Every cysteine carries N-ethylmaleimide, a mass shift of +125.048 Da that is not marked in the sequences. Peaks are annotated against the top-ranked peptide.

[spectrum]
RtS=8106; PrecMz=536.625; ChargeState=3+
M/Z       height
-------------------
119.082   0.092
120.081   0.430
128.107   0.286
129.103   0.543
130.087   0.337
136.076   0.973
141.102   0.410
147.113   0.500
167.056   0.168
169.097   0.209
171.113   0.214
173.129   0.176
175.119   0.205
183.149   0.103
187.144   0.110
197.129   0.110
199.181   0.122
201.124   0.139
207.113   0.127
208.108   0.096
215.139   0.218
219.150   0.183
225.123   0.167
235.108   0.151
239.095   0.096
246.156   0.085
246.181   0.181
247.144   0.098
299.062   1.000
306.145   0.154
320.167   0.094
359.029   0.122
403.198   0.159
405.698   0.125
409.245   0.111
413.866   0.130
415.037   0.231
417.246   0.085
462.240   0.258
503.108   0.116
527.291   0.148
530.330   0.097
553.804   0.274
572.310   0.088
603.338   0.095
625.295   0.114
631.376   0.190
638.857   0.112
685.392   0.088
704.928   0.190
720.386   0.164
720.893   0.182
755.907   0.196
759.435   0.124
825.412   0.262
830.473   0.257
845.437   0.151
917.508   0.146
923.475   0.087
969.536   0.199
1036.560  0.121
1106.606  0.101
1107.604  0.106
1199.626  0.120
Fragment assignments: 147.11 [y1 +K], 246.18 [y2 +V], 409.25 [y3 +Y], 572.31 [y4 +Y], 685.39 [y5 +L], 969.54 [y8 +GNI], 1106.61 [y9 +H], 553.80 [y9++], 603.34 [y10++ +V], 638.86 [y11++ +A], 720.39 [y12++ +Y], 755.91 [y13++ +A], 169.10 [b2 +PA], 403.20 [b4 +YA], 320.17 [b6++ +VH], 405.70 [b8++ +GN], 923.48 [b9 +I], 462.24 [b9++], 1036.56 [b10 +L], 1199.63 [b11 +Y], 129.10 [y1-H2O], 130.09 [y1-NH3], 141.10 [a2], 306.15 [AYA internal], 136.08 [imm. Y], 720.89 [y12++ 13C], 1107.60 [y9 13C]
Top hit: PAYAVHGNILYYVK
Conf.: high
Alternatives: none found
Modified residues: none
Share of listed intensity explained: 47%
Source protein: Coatomer subunit alpha (alphaCOP, O77285)
Residues: 327-340
Measured neutral mass: 1606.853 Da
Residues the ladder does not order: G7-N8

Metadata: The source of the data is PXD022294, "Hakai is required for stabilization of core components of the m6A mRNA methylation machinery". Origin (species): Drosophila melanogaster. The sample: strain: S2R+; material: cells; genotype: control knockdown (lacZ dsRNA). Digestion of the proteins employed trypsin. For these measurements the instrument was Q Exactive Plus and fragmentation was done by HCD.